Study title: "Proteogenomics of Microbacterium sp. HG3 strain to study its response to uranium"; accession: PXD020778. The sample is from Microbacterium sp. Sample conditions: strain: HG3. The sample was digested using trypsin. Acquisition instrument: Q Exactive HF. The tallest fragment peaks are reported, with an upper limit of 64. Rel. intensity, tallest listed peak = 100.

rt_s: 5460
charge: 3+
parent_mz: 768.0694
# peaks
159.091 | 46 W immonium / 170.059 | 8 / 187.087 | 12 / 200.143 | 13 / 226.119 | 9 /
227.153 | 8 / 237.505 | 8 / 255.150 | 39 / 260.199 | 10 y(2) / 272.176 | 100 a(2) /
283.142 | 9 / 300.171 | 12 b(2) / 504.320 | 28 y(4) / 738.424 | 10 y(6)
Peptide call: WIFQDKVEFDKQFSPFLK (0.60) or something unlisted (0.40)